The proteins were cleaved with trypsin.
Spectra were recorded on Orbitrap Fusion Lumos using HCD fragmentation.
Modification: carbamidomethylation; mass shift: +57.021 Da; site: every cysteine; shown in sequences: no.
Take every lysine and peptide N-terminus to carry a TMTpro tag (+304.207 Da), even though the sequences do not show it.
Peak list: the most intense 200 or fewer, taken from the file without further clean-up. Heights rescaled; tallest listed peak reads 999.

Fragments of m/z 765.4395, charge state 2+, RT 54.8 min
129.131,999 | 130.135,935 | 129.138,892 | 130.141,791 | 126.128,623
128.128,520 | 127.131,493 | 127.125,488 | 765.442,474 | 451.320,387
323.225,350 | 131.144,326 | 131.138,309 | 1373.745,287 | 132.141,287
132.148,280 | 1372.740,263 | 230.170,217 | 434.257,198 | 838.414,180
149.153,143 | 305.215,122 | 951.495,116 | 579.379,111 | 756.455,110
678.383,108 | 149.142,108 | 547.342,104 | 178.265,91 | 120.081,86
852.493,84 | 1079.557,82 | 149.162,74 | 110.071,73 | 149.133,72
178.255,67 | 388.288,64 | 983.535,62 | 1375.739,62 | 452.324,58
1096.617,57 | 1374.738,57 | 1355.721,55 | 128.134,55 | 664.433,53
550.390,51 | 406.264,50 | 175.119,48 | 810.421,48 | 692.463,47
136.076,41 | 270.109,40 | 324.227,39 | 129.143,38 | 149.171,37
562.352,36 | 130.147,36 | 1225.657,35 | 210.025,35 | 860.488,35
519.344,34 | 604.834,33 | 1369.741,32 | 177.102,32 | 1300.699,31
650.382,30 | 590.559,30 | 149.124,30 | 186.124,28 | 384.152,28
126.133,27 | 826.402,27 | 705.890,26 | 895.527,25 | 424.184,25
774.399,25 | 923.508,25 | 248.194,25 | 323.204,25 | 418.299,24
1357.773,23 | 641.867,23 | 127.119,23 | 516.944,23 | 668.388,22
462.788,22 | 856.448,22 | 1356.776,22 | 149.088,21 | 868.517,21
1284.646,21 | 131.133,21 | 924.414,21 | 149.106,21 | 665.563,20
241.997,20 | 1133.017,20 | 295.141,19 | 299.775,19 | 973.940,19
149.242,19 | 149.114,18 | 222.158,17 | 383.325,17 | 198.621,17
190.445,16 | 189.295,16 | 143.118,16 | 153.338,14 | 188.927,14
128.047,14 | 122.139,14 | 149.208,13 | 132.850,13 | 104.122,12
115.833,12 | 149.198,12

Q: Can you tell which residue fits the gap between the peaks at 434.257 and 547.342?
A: A gap of 113.085 fits leucine or isoleucine (L/I), residue mass 113.084.

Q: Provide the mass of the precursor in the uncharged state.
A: Mass (neutral) 1528.864 Da, computed as (m/z − 1.00728) × 2.

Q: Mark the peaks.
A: 129.13 reporter ion | 130.14 reporter ion | 129.14 reporter ion | 130.14 reporter ion | 126.13 reporter ion | 128.13 reporter ion | 127.13 reporter ion | 127.13 reporter ion | 765.44 p(2+) | 451.32 y1 | 131.14 reporter ion | 131.14 reporter ion | 132.14 reporter ion | 132.15 reporter ion | 434.26 b1 | 838.41 b4 | 305.22 tag ion | 951.50 b5 | 579.38 y2 | 678.38 b3 | 547.34 b2 | 852.49 y4 | 1079.56 b6 | 983.54 y5 | 452.32 y1+i | 1096.62 y6 | 128.13 reporter ion | 406.26 a1 | 810.42 a4 | 692.46 y3 | 129.14 reporter ion | 562.35 y2-17 | 130.15 reporter ion | 519.34 a2 | 650.38 a3 | 126.13 reporter ion | 923.51 a5 | 127.12 reporter ion | 131.13 reporter ion

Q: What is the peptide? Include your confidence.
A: EIMCIQK, probability 0.99

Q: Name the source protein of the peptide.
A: Thrombospondin type-1 domain-containing protein 7A (Thsd7a, Q69ZU6), residues 146 to 152.

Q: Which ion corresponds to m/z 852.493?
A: Ion: y4. m/z: 852.493. Corresponds to the last 4 residues (CIQK), charge 1+.

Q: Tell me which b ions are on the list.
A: b1, b2, b3, b4, b5 and b6.